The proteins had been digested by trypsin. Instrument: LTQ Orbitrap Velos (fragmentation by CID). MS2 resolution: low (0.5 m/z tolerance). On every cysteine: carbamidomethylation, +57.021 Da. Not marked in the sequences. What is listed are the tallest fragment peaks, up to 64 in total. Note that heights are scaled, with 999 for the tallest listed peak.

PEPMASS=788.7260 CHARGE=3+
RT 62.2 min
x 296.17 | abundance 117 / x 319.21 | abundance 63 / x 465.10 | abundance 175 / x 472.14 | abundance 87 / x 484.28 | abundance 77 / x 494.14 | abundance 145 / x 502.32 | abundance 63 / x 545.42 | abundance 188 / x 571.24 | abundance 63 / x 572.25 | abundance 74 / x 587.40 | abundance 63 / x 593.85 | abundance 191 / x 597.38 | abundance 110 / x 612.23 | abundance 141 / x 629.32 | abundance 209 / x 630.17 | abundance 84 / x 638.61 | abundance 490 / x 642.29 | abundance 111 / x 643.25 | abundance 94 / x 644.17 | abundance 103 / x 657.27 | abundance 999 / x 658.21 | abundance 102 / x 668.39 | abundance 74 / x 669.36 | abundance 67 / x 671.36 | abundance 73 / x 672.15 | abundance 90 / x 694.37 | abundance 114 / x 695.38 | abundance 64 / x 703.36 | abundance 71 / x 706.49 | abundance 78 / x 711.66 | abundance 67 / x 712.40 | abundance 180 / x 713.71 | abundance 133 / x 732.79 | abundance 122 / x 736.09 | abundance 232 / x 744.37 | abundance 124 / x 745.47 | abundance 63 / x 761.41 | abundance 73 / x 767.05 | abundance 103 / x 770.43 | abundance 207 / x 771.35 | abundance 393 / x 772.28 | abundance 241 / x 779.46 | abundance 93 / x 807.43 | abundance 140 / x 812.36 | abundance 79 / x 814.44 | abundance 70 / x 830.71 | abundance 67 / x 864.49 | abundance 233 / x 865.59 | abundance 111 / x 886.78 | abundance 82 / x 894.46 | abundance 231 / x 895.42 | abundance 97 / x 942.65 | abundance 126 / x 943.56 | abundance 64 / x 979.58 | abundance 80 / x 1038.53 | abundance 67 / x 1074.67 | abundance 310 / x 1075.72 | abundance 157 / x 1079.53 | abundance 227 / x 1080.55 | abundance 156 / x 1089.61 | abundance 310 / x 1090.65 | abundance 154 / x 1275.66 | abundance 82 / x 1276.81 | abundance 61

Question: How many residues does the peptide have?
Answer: 21 amino acid residues.

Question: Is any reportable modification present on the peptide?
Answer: None to report.

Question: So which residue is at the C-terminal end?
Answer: Arginine, written R.

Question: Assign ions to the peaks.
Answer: 706.49 [y6], 807.43 [y7 +T], 894.46 [y8 +S], 1079.53 [y10 +GQ], 1275.66 [y12 +PV], 638.61 [y12²⁺], 642.29 [y17³⁺], 814.44 [b7], 942.65 [b8 +Q], 1089.61 [b9 +F], 545.42 [b9²⁺], 593.85 [b10²⁺ +P], 672.15 [b12²⁺ +VG], 736.09 [b13²⁺ +Q], 779.46 [b14²⁺ +S], 886.78 [b16²⁺ +TL], 629.32 [y12-H2O²⁺], 767.05 [y14-H2O²⁺], 770.43 [b14-H2O²⁺], 895.42 [y8 isotope], 943.56 [b8 isotope], 1080.55 [y10 isotope], 1090.65 [b9 isotope], 1276.81 [y12 isotope]

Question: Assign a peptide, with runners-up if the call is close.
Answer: LPTEHHVQFPVGQSTLSDSER
Probability: 99%
Close rivals: none

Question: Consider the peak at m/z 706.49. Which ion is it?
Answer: The signal at m/z 706.49 is annotated y6: the last 6 residues (LSDSER), charge 1+.

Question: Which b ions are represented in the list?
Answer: b7, b8, b9, b10, b12, b13, b14 and b16.